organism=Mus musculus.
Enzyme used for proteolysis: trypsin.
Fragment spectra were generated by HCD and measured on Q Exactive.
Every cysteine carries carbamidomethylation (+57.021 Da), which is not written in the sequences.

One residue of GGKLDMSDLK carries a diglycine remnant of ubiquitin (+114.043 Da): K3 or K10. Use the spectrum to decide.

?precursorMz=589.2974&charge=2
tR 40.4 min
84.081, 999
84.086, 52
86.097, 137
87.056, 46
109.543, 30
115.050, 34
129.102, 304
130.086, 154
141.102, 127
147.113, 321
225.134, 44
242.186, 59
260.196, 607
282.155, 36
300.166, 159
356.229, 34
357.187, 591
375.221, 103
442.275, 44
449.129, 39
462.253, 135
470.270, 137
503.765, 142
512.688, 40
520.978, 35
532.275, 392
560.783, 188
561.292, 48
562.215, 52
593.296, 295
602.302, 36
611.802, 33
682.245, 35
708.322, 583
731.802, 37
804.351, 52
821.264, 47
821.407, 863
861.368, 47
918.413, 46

The modified residue is K3: GGK(gg)LDMSDLK. The signal assigned to y(2)+ at 260.196, b(3)+ at 357.187 and y(7)+ at 821.407 is compatible with K3 and not with K10.

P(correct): 99%
Fragment assignments: imm. K-NH3 84.081; imm. L/I 86.097; a(2)+ 87.056; b(2)+ 115.050; y(1)-H2O+ 129.102; y(1)-NH3+ 130.086; y(1)+ 147.113; y(2)-H2O+ 242.186; y(2)+ 260.196; internal-GK(gg) 300.166; internal-K(gg)L 356.229; b(3)+ 357.187; y(3)+ 375.221; a(4)+ 442.275; internal-DMSD 449.129; y(4)+ 462.253; b(4)+ 470.270; y(8)++ 532.275; y(9)++ 560.783; y(5)+ 593.296; y(6)+ 708.322; y(7)+ 821.407